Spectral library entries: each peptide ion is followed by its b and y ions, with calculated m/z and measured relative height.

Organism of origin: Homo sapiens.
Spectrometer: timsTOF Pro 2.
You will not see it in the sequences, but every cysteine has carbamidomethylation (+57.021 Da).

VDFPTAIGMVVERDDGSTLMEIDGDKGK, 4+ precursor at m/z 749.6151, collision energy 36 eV
332.2292 322 y3
362.1711 331 b3
504.2776 999 y5
553.2816 331 y10 2+
619.3046 632 y6
631.3086 287 b6
647.3214 636 y12 2+
675.8321 493 y13 2+
732.3887 479 y7
733.3456 627 y14 2+
744.3926 211 b7
765.8847 340 b14 2+
861.4312 273 y8
933.4309 363 y17 2+
945.9487 448 b18 2+
982.9651 372 y18 2+
992.4717 408 y9
1032.4993 40 y19 2+
1068.0110 282 b20 2+
1098.0195 350 y20 2+
1105.5558 242 y10
1126.5303 470 y21 2+
1183.0724 215 y22 2+
1269.1147 636 y24 2+
1293.6355 354 y12
1317.6411 255 y25 2+

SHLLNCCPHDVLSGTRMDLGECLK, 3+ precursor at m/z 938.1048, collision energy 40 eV
451.2664 529 b4
549.2701 323 y4
719.3756 817 y6
725.3399 411 b6
789.9025 441 y14 2+
885.3705 523 b7
1044.4872 999 y18 2+
1047.4694 670 b18 2+
1181.5239 417 y20 2+
1238.0660 717 y21 2+
1294.6080 723 y22 2+

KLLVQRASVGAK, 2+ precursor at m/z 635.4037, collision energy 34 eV
275.1714 647 y3
355.2704 540 b3
374.2398 232 y4
454.3388 327 b4
461.2718 320 y5
532.3090 452 y6
688.4100 383 y7
738.4985 383 b6
816.4686 999 y8
896.5676 308 b8
915.5370 490 y9
995.6360 408 b9
1028.6211 729 y10
1052.6575 320 b10
1123.6946 766 b11
1141.7052 710 y11